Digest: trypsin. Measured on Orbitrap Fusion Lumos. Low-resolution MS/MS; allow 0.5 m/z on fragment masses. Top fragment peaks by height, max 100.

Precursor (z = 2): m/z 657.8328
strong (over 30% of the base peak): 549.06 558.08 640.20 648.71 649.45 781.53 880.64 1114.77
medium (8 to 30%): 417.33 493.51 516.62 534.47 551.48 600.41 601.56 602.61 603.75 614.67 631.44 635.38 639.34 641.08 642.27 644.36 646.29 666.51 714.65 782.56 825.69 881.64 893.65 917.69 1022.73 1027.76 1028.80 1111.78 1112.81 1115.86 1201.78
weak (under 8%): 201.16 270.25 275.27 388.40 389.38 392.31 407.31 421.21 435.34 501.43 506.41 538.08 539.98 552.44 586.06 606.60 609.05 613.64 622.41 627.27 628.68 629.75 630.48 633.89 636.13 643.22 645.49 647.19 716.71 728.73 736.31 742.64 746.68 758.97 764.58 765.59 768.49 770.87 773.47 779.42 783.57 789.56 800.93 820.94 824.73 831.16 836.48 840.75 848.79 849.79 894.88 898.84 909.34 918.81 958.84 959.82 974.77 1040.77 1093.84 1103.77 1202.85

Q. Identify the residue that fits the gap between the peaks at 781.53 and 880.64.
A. A residue mass of 99.07, that of valine (V), matches the observed gap of 99.11.

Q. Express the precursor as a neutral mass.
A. Computed: 1313.651 Da. Method: (m/z − 1.00728) × 2.

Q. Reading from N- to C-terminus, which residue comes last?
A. Lysine (K)

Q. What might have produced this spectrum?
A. LSSFVDDYLAGK [very high, 99%]

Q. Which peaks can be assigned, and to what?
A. 270.25 (b(3)-H2O) | 275.27 (y(3)) | 388.40 (y(4)) | 407.31 (a(4)) | 417.33 (b(4)-H2O) | 435.34 (b(4)) | 506.41 (a(5)) | 534.47 (b(5)) | 549.06 (y(10)-H2O²⁺) | 551.48 (y(5)) | 558.08 (y(10)²⁺) | 601.56 (y(11)²⁺) | 631.44 (b(6)-H2O) | 648.71 (prec-H2O²⁺) | 666.51 (y(6)) | 781.53 (y(7)) | 782.56 (y(7)+i) | 880.64 (y(8)) | 881.64 (y(8)+i) | 1022.73 (b(9)-H2O) | 1027.76 (y(9)) | 1028.80 (y(9)+i) | 1040.77 (b(9)) | 1111.78 (b(10)) | 1112.81 (b(10)+i) | 1114.77 (y(10)) | 1115.86 (y(10)+i) | 1201.78 (y(11)) | 1202.85 (y(11)+i)

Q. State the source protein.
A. Protein disulfide-isomerase (SELMODRAFT_142613, D8R0G0), residues 340 to 351.

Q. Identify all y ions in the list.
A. y3, y4, y5, y6, y7, y8, y9, y10 and y11.

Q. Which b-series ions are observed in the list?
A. b4, b5, b9 and b10.